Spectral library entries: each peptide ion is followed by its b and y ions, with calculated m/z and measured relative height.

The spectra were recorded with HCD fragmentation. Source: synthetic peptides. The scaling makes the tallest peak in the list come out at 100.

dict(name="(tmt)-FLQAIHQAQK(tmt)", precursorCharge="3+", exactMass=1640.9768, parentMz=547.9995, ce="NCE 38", masses=[376.276, 377.239, 420.748, 470.284, 490.323, 504.334, 534.314, 569.832, 575.371, 618.381, 633.861, 689.418, 703.430, 802.502, 840.489, 939.561, 953.573], heights=[36, 16, 16, 13, 21, 33, 12, 4, 67, 59, 1, 100, 35, 49, 10, 3, 1], assignment=["y1", "b1", "y5++", "b6++", "b2", "y2", "b7++", "b8++", "y3", "b3", "b9++", "b4", "y4", "b5", "y5", "b6", "y6"])

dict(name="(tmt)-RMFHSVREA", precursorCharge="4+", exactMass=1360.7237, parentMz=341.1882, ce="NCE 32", masses=[193.639, 259.160, 267.818, 332.694, 375.199, 386.271, 401.223, 444.739, 474.267, 561.299, 664.380], heights=[36, 37, 11, 42, 73, 13, 40, 11, 63, 100, 17], assignment=["b1++", "b2++", "b4+++", "b3++", "y3", "b1", "b4++", "b5++", "y4", "y5", "b3"])

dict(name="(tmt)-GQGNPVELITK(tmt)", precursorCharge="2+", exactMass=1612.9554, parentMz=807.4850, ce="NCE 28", masses=[287.192, 376.276, 415.250, 472.272, 477.323, 586.315, 590.407, 683.367, 703.492, 782.436, 832.534, 911.478, 931.603, 1024.562, 1028.655, 1137.646, 1142.698, 1199.720, 1238.694], heights=[18, 51, 28, 18, 63, 100, 29, 9, 34, 26, 27, 35, 5, 25, 55, 20, 5, 7, 7], assignment=["b1", "y1", "b2", "b3", "y2", "b4", "y3", "b5", "y4", "b6", "y5", "b7", "y6", "b8", "y7", "b9", "y8", "y9", "b10"])

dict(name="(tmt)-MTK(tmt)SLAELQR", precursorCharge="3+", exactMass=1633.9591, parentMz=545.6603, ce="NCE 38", masses=[175.119, 303.178, 361.211, 410.262, 416.262, 453.778, 462.258, 510.320, 545.304, 587.361, 610.360, 616.341, 637.885, 666.902, 729.425, 730.931, 816.457], heights=[51, 3, 8, 7, 21, 12, 3, 24, 100, 4, 77, 7, 12, 16, 6, 13, 4], assignment=["y1", "y2", "b1", "b3++", "y3", "b4++", "b2", "b5++", "y4", "y8++", "b7++", "y5", "y9++", "b8++", "y6", "b9++", "y7"])

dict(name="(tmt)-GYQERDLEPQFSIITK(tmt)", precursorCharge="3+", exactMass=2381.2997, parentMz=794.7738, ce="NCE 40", masses=[287.192, 376.276, 432.232, 450.255, 477.323, 489.746, 546.288, 578.314, 581.855, 590.407, 610.809, 659.335, 703.492, 707.356, 723.365, 760.432, 790.524, 796.899, 838.483, 840.415, 863.457, 896.957, 937.592, 953.499, 978.484, 1091.568, 1162.703, 1220.611, 1445.722], heights=[12, 83, 14, 18, 100, 55, 9, 25, 3, 73, 61, 13, 26, 24, 48, 3, 38, 25, 4, 43, 4, 11, 23, 4, 14, 6, 23, 28, 5], assignment=["b1", "y1", "b5++", "b2", "y2", "b6++", "b7++", "b3", "y8++", "y3", "b8++", "b9++", "y4", "b4", "b10++", "y11++", "y5", "b11++", "y12++", "b12++", "b5", "b13++", "y6", "b14++", "b6", "b7", "y8", "b8", "b10"])

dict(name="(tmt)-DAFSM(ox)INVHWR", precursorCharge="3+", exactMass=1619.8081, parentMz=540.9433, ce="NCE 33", masses=[175.119, 249.632, 299.166, 345.197, 356.188, 361.198, 412.730, 416.234, 486.248, 498.257, 529.764, 563.303, 597.326, 630.816, 650.335, 711.369, 797.370, 824.453, 910.454, 971.488, 1024.497, 1123.566], heights=[26, 26, 12, 6, 15, 50, 14, 35, 4, 88, 4, 61, 54, 6, 60, 100, 54, 31, 8, 2, 6, 4], assignment=["y1", "y3++", "y4++", "b1", "y5++", "y2", "y6++", "b2", "y7++", "y3", "y8++", "b3", "y4", "b9++", "b4", "y5", "b5", "y6", "b6", "y7", "b7", "b8"])

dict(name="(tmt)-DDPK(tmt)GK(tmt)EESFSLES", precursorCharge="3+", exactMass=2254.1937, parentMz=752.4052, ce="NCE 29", masses=[106.050, 235.092, 345.197, 457.771, 460.224, 664.911, 729.432, 793.953, 837.469, 898.496, 911.003, 954.520, 956.009, 1011.062, 1341.674], heights=[3, 2, 20, 4, 100, 1, 4, 4, 3, 59, 2, 5, 4, 2, 1], assignment=["y1", "y2", "b1", "b4++", "b2", "b6++", "b7++", "b8++", "b9++", "y12++", "b10++", "b11++", "y13++", "b12++", "y10"])

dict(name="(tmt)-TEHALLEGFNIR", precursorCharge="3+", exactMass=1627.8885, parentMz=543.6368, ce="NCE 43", masses=[175.119, 288.203, 299.163, 331.218, 334.682, 368.193, 391.224, 402.246, 460.260, 549.314, 597.319, 606.336, 668.357, 735.378, 848.462, 961.547], heights=[11, 3, 100, 7, 23, 1, 2, 2, 49, 1, 12, 10, 5, 8, 7, 3], assignment=["y1", "y2", "b3++", "b1", "b4++", "y6++", "b5++", "y3", "b2", "y4", "b3", "y5", "b4", "y6", "y7", "y8"])

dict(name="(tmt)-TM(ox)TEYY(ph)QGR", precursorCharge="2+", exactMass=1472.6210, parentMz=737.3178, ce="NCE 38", masses=[175.119, 232.140, 331.218, 360.199, 478.253, 579.301, 603.229, 708.344, 766.292, 871.407, 895.335, 996.382], heights=[100, 43, 67, 21, 8, 7, 16, 30, 45, 22, 17, 34], assignment=["y1", "y2", "b1", "y3", "b2", "b3", "y4", "b4", "y5", "b5", "y6", "y7"])

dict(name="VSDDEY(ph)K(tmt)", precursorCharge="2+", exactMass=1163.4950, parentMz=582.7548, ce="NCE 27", masses=[187.108, 376.276, 417.162, 432.191, 489.705, 533.221, 619.305, 748.348, 863.375, 978.402, 1065.434], heights=[28, 59, 12, 32, 53, 100, 92, 30, 32, 38, 15], assignment=["b2", "y1", "b4", "y4++", "y5++", "y6++", "y2", "y3", "y4", "y5", "y6"])

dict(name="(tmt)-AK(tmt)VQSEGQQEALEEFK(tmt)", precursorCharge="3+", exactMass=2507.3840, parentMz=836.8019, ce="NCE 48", masses=[301.207, 329.736, 376.276, 379.270, 443.300, 486.816, 523.344, 551.337, 579.848, 643.877, 652.387, 658.465, 707.906, 757.534, 772.428, 781.429, 885.592, 894.513, 965.551, 972.624, 1094.593, 1101.667, 1158.688, 1286.747], heights=[65, 42, 100, 29, 60, 27, 62, 42, 33, 32, 38, 57, 13, 22, 3, 18, 17, 8, 7, 7, 2, 7, 5, 3], assignment=["b1", "b2++", "y1", "b3++", "b4++", "b5++", "y2", "b6++", "b7++", "b8++", "y3", "b2", "b9++", "b3", "b10++", "y4", "b4", "y5", "y6", "b5", "y7", "b6", "b7", "b8"])